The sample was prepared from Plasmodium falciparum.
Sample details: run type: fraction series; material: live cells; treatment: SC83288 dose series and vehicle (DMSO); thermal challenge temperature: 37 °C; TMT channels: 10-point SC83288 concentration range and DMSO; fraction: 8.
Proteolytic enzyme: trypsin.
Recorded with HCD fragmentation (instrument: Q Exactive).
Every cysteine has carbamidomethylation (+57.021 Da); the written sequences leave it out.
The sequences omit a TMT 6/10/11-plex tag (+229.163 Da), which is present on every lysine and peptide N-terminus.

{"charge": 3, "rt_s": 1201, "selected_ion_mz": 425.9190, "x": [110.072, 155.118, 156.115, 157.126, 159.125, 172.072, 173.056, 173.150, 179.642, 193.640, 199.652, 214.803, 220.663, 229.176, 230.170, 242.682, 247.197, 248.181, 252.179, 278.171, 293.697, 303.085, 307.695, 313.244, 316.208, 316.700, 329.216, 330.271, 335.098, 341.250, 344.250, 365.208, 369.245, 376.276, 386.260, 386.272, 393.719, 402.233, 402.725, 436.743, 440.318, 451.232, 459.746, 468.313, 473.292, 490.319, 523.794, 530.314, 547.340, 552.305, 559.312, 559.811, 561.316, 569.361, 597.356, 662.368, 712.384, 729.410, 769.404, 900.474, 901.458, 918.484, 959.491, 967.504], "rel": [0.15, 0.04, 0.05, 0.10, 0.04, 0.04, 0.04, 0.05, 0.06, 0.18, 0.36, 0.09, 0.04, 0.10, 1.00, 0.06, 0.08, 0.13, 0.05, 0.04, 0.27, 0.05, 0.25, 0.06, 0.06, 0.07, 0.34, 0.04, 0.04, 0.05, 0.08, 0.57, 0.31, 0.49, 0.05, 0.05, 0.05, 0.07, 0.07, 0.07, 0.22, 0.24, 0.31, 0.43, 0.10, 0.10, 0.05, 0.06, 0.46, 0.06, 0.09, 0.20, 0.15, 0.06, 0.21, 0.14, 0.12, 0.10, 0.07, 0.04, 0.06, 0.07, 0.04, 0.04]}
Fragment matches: 376.276 y1 | 490.319 y2 | 547.340 y3 | 662.368 y4 | 386.272 b1 | 193.640 b1²⁺ | 307.695 b3²⁺ | 729.410 b4 | 365.208 b4²⁺ | 393.719 b5²⁺ | 900.474 b6 | 473.292 y2-NH3 | 530.314 y3-NH3 | 468.313 b2-NH3 | 597.356 b3-NH3 | 712.384 b4-NH3 | 769.404 b5-NH3 | 230.170 cleaved tag
Peptide candidates: {"RVEDGNK": "98%"}
Elemental formula: C48[13C]8H96N14[15N]2O17; Calculated monoisotopic mass: 1274.7348 Da; Precursor mass error: +0.3 ppm; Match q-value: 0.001; From protein: transketolase (PF3D7_0610800, C6KSV3); Position in protein: 219-225; Stretches of unproven order: V2-E3